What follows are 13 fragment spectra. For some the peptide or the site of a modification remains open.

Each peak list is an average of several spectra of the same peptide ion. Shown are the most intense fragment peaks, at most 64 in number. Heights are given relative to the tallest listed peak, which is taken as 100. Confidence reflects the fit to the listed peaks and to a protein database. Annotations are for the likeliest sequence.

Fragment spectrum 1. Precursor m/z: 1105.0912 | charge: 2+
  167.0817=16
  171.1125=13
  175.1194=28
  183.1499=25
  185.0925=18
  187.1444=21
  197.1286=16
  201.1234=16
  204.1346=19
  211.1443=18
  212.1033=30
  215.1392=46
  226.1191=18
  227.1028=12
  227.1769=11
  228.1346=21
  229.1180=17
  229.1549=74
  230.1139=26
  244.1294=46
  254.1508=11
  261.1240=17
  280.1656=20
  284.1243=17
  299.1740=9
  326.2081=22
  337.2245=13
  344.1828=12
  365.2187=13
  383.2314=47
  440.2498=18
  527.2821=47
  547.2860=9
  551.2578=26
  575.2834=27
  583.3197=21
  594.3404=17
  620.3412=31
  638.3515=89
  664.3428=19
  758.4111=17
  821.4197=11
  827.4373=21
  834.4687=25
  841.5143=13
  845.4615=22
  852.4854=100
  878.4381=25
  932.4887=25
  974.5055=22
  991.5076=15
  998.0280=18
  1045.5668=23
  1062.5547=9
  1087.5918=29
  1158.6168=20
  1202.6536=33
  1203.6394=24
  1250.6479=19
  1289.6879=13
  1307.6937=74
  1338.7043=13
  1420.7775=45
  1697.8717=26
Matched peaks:
204.1346  y2
845.4615  y8
974.5055  y9
1087.5918  y10
1250.6479  y11
1307.6937  y12
1420.7775  y13
1697.8717  y15
998.0280  y18^2
215.1392  b2
827.4373  y8-H2O
1289.6879  y12-H2O
1045.5668  y19-H2O^2
197.1286  b2-H2O
187.1444  a2
575.2834  int. PSINY
Interpretation: TIPSINYIGYLEANELLTGK
Match confidence: probable
Molecular formula: C101H161N23O32

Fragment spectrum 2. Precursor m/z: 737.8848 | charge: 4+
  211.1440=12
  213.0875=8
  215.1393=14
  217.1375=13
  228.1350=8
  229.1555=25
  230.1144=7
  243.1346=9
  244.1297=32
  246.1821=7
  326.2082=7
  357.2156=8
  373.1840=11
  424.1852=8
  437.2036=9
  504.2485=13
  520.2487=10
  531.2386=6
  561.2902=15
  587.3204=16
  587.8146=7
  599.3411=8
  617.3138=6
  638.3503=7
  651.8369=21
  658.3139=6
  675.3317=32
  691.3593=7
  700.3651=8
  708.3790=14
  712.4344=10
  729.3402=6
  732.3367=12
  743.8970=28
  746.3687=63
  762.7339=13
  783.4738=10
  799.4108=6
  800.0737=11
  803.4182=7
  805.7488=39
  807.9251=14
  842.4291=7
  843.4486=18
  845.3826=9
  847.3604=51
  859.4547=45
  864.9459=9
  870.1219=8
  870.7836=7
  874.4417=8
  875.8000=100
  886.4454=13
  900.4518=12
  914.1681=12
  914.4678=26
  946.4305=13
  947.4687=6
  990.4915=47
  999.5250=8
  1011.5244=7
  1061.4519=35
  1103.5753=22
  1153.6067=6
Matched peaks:
246.1821  y2
561.2902  y5
675.3317  y6
746.3687  y7
859.4547  y8
990.4915  y9
1103.5753  y10
243.1346  b2
599.3411  b5
712.4344  b6
783.4738  b7
700.3651  b13^2
229.1555  y2-NH3
357.2156  y3-H2O
658.3139  y6-NH3
729.3402  y7-NH3
842.4291  y8-NH3
1153.6067  b11-H2O
691.3593  b13-H2O^2
864.9459  b16-H2O^2
914.4678  b17-H2O^2
215.1393  a2
230.1144  int. ATG
Interpretation: LEKLDIATGETVEFAEVLMIANGEEVK
Match confidence: confident
Molecular formula: C130H214N30O45S

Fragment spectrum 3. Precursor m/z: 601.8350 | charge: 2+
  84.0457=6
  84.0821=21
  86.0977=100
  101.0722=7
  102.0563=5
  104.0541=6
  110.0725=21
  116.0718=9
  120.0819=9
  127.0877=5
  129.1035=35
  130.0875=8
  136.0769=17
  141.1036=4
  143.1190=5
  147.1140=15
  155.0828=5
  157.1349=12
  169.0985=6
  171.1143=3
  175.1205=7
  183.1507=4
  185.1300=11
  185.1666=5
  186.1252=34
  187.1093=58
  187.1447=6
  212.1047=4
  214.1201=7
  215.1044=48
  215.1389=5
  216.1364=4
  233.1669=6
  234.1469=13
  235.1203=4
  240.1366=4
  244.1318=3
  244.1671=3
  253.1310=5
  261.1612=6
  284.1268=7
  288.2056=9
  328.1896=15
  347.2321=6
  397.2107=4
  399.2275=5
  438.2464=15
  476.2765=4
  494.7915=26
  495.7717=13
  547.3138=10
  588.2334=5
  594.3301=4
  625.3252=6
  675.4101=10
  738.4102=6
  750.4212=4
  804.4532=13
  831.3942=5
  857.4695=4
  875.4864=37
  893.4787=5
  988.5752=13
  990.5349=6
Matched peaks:
147.1140  y1
234.1469  y2
347.2321  y3
476.2765  y4
547.3138  y5
675.4101  y6
804.4532  y7
875.4864  y8
438.2464  y8^2
988.5752  y9
494.7915  y9^2
215.1044  b2
328.1896  b3
399.2275  b4
129.1035  y1-H2O
130.0875  y1-NH3
216.1364  y2-H2O
187.1093  a2
157.1349  int. IA-CO
185.1300  int. IA
84.0457  immonium E-H2O
84.0821  immonium K-NH3
86.0977  immonium L/I
102.0563  immonium E
Interpretation: DVIAEKAELSK
Match confidence: confident
Molecular formula: C52H91N13O19

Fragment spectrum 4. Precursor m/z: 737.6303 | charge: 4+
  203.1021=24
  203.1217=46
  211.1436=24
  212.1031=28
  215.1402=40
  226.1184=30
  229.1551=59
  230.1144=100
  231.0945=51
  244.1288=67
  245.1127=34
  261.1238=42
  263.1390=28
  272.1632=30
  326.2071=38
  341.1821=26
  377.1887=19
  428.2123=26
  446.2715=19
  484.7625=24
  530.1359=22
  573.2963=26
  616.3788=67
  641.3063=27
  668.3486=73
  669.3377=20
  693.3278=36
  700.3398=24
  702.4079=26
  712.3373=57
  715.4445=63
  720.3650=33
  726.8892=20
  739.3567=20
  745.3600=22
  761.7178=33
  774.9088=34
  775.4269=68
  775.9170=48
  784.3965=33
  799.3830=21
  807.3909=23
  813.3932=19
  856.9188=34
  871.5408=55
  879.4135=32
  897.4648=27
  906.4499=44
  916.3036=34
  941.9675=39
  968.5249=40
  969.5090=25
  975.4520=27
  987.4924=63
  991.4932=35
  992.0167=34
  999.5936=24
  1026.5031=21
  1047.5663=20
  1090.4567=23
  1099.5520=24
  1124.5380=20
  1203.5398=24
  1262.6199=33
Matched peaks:
446.2715  y4
616.3788  y6
715.4445  y7
871.5408  y9
999.5936  y10
774.9088  y14^2
573.2963  b5
784.3965  b8
897.4648  b9
968.5249  b10
484.7625  b10^2
1099.5520  b11
1262.6199  b12
700.3398  b13^2
813.3932  b15^2
906.4499  b16^2
212.1031  int. PGG
272.1632  int. LAS
Interpretation: SRDTLPGGLAMYHPEWHQGVVGILASR
Match confidence: confident
Molecular formula: C131H203N39O37S

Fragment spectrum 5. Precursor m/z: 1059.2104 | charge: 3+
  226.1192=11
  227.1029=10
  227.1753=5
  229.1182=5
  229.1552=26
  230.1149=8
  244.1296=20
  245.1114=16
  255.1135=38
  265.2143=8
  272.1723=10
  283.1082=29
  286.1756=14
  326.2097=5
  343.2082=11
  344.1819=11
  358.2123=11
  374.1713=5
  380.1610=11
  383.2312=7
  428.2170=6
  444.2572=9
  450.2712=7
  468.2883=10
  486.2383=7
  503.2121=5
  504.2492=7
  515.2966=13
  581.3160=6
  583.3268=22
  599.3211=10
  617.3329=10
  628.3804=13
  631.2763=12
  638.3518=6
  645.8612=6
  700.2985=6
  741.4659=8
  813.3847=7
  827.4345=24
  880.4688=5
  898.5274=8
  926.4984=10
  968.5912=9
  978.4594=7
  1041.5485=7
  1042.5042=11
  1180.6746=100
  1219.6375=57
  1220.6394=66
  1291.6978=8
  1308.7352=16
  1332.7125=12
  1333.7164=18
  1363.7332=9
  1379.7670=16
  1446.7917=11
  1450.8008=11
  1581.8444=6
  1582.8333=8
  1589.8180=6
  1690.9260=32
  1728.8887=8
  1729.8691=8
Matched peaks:
272.1723  y2
343.2082  y3
444.2572  y4
515.2966  y5
628.3804  y6
741.4659  y7
968.5912  y9
1180.6746  y11
1308.7352  y12
1379.7670  y13
1450.8008  y14
1581.8444  y15
1728.8887  y16
286.1756  b3
504.2492  b5
617.3329  b6
1291.6978  y12-NH3
645.8612  y12-H2O^2
486.2383  b5-H2O
599.3211  b6-H2O
226.1192  int. ATA-H2O
244.1296  int. ATA
374.1713  int. PEF
503.2121  int. PEFE
631.2763  int. PEFEQ
1582.8333  y15 isotope
1729.8691  y16 isotope
Interpretation: TIAMSLPEFEQSLFMAAQPDNLLLATAPR
Match confidence: confident
Molecular formula: C142H227N35O43S2

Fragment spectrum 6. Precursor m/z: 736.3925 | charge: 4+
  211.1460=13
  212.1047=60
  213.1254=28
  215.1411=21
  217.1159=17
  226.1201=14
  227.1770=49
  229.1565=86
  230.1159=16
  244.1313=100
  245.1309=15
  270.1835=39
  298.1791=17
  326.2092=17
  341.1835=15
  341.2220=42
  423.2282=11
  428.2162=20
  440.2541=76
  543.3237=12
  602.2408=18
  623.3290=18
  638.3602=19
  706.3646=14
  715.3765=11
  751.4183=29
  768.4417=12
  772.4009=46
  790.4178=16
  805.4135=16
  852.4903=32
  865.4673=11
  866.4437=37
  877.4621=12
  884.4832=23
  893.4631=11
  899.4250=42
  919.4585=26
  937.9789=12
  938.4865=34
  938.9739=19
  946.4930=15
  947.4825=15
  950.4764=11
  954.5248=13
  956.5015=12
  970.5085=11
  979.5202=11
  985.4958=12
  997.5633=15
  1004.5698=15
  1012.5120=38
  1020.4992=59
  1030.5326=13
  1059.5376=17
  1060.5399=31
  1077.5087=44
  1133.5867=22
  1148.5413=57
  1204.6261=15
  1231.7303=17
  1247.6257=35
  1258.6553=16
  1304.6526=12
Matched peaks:
543.3237  y5
715.3765  y7
772.4009  y8
956.5015  y10
790.4178  y16^2
938.4865  y10-H2O
1258.6553  y25-H2O^2
985.4958  b19-NH3^2
1020.4992  b20-H2O^2
Interpretation: HSIAFPSPEGALREPNGLLALGGDLSPAR
Match confidence: possible

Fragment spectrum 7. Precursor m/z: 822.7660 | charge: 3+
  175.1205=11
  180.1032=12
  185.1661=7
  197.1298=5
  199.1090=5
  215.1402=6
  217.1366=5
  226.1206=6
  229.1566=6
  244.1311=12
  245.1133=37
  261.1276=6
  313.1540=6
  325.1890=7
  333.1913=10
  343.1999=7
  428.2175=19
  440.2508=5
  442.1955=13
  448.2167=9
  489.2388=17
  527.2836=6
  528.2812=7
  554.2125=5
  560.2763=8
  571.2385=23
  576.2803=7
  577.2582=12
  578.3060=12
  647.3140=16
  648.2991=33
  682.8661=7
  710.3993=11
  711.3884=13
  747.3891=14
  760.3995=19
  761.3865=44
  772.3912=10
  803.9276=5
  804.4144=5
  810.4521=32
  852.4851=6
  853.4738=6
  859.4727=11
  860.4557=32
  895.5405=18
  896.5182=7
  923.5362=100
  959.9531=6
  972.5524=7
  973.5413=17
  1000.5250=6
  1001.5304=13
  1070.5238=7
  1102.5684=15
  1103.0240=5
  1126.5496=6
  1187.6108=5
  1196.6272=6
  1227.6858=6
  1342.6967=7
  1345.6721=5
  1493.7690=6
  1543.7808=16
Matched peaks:
175.1205  y1
333.1913  y3
448.2167  y4
577.2582  y5
648.2991  y6
761.3865  y7
860.4557  y8
973.5413  y9
1345.6721  y12
1543.7808  y14
772.3912  y14^2
711.3884  b7
810.4521  b8
923.5362  b9
682.8661  b13^2
1493.7690  b14
747.3891  b14^2
803.9276  b15^2
853.4738  b16^2
1001.5304  b19-NH3^2
895.5405  a9
199.1090  int. PT
313.1540  int. PTN
442.1955  int. PTNE
571.2385  int. PTNEE
Interpretation: EGTRPAVVIPTNEELVIAQ(deam)DASR
Match confidence: confident
Molecular formula: C105H176N30O38

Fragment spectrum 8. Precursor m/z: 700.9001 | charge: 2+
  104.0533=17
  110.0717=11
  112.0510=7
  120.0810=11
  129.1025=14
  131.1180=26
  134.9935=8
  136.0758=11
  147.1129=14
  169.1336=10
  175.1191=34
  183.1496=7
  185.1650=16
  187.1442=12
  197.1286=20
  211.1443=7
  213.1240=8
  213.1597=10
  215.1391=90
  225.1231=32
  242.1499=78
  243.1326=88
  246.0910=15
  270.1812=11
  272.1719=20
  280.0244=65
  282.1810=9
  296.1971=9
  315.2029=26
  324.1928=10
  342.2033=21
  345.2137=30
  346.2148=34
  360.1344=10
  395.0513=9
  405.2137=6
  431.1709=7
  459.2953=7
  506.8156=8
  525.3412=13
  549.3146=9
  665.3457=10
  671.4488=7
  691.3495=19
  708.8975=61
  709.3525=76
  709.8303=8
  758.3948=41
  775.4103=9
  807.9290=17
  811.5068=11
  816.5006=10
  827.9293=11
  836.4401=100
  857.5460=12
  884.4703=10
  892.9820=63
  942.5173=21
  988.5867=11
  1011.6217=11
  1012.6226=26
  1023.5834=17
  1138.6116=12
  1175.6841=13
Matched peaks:
147.1129  y1
346.2148  y4
459.2953  y5
671.4488  y7
857.5460  y9
988.5867  y10
942.5173  b9
129.1025  y1-H2O
104.0533  immonium M
Interpretation: LNNAMSVVILAAGK
Match confidence: probable
Molecular formula: C61H109N17O18S

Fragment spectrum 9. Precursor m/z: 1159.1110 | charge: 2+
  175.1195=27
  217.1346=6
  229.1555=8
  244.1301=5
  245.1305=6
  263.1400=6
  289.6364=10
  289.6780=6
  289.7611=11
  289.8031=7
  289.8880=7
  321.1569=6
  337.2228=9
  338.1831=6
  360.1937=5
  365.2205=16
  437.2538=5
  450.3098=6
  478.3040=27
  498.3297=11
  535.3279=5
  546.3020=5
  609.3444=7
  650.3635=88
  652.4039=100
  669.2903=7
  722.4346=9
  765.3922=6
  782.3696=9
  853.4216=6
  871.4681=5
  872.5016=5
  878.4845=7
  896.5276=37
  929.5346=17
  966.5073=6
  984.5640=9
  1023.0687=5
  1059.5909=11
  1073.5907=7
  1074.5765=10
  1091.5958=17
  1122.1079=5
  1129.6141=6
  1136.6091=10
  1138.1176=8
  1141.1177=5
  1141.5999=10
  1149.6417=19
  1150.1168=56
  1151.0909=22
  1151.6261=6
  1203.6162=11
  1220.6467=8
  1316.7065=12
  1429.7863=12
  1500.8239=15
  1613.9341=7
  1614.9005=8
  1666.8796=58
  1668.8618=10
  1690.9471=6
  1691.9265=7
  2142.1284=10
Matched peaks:
175.1195  y1
338.1831  y2
437.2538  y3
650.3635  y5
765.3922  y6
878.4845  y7
1091.5958  y9
1220.6467  y10
872.5016  y15^2
929.5346  y16^2
321.1569  y2-NH3
1073.5907  y9-H2O
1074.5765  y9-NH3
1203.6162  y10-NH3
1316.7065  y11-NH3
1429.7863  y12-NH3
1500.8239  y13-NH3
1122.1079  y20-NH3^2
669.2903  b7-H2O
782.3696  b8-H2O
853.4216  b9-H2O
966.5073  b10-H2O
1150.1168  parent-H2O^2
263.1400  int. VY
Interpretation: GN(deam)TGENLLALLEGRLDNVVYR
Match confidence: possible
Lower-ranked matches: GNTGEN(deam)LLALLEGRLDNVVYR - possible
The fragments leave the site open.

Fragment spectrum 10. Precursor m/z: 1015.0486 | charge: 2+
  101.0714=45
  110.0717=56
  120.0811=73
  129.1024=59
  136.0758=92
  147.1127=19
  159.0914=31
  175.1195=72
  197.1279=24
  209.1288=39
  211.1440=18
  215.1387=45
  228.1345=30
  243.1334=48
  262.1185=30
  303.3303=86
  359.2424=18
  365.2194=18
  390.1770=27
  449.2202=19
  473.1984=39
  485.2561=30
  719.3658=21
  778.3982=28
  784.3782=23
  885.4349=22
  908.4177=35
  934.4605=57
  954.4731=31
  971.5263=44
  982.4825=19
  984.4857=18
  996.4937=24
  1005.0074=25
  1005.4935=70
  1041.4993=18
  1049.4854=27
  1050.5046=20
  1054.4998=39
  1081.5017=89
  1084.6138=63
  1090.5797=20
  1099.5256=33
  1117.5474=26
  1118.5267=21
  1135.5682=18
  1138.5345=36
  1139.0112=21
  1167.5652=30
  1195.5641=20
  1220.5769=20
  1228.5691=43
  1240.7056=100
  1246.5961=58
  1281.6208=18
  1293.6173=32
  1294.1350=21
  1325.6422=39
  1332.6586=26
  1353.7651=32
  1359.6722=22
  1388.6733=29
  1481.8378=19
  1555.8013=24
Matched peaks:
175.1195  y1
359.2424  y3
971.5263  y9
1084.6138  y10
1240.7056  y12
1353.7651  y13
1481.8378  y14
215.1387  b2
197.1279  b2-H2O
101.0714  immonium Q
159.0914  immonium W
Interpretation: TLWM(ox)QLGVINEQAAVLAR
Match confidence: likely
Lower-ranked matches: TLW(ox)MQLGVINEQAAVLAR - unlikely
The fragments leave the site open.

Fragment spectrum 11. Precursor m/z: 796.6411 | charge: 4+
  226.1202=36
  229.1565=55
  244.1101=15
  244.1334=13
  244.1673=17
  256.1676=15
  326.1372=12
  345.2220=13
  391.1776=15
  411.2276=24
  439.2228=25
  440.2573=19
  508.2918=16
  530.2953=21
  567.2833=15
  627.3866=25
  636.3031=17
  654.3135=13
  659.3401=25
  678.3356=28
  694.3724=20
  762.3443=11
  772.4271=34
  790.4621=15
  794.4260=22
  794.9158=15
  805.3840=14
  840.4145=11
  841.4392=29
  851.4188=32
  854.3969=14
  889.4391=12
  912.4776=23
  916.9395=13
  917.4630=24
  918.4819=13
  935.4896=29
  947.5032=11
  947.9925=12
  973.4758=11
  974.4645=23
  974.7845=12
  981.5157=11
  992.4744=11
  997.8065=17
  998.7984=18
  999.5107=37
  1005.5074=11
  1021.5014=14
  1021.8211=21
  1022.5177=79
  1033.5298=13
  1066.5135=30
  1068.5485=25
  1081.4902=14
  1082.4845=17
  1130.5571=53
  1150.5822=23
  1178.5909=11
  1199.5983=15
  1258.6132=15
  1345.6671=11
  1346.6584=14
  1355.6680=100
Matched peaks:
508.2918  y4
694.3724  y5
841.4392  y6
912.4776  y7
999.5107  y8
1130.5571  y9
1258.6132  y10
1355.6680  y11
678.3356  y11^2
256.1676  b3
440.2573  b5-CH4SO
226.1202  int. AAT-H2O
244.1334  int. AAT
Interpretation: IAATM(ox)ENAQKGEIMPNIPQMSAFWYAVR
Match confidence: possible
Lower-ranked matches: IAATMENAQKGEIM(ox)PNIPQMSAFWYAVR - possible
The fragments leave the site open.

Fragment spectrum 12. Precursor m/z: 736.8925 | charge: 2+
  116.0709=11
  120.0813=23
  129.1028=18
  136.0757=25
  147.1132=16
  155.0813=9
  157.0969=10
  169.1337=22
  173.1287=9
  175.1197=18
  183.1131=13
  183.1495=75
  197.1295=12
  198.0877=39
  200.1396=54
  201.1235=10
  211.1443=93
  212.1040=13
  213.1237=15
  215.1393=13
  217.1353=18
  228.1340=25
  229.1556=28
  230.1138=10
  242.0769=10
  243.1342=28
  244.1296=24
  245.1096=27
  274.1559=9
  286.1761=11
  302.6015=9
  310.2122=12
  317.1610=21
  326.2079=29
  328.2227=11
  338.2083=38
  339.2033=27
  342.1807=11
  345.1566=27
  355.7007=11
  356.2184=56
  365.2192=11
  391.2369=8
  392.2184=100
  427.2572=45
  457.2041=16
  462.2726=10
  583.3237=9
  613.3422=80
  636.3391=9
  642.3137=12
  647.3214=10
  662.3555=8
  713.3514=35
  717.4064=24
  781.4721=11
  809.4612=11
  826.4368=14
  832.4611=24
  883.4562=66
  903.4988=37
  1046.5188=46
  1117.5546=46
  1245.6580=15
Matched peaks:
147.1132  y1
391.2369  y3
462.2726  y4
662.3555  y6
832.4611  y8
903.4988  y9
1245.6580  y12
228.1340  b2
342.1807  b3
457.2041  b4
129.1028  y1-H2O
200.1396  a2
Interpretation: NLNDIAGLAEAMLK
Match confidence: probable
Molecular formula: C63H109N17O21S

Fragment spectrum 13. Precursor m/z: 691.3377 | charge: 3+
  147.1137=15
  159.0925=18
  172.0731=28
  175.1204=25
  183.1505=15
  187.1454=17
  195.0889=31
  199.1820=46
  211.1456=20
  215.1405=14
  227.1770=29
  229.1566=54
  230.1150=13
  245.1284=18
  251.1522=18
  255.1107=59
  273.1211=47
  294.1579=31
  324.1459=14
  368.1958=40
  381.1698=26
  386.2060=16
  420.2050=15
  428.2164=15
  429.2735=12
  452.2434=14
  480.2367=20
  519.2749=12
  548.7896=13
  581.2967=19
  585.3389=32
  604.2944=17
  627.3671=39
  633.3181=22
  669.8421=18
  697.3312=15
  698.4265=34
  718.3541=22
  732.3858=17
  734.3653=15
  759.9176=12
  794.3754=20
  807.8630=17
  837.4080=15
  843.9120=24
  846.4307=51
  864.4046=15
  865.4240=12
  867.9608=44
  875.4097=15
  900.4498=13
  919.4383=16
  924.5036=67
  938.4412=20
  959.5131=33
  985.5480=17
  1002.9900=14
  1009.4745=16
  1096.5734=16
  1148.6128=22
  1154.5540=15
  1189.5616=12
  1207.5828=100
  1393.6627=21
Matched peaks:
147.1137  y1
581.2967  y5
718.3541  y6
938.4412  y8
1009.4745  y9
1207.5828  y11
604.2944  y11^2
1393.6627  y12
697.3312  y12^2
794.3754  y14^2
843.9120  y15^2
900.4498  y16^2
172.0731  b2
273.1211  b3
386.2060  b4
1189.5616  y11-H2O
255.1107  b3-H2O
368.1958  b4-H2O
875.4097  b16-H2O^2
245.1284  a3
230.1150  int. TAG
294.1579  int. VGH
381.1698  int. GHW
480.2367  int. VGHW
159.0925  immonium W
Interpretation: (carb)-GATIVGHWPTAGYHFEASK
Match confidence: confident
Molecular formula: C95H134N26O27

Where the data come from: The material is from Escherichia coli. Fragmented by HCD.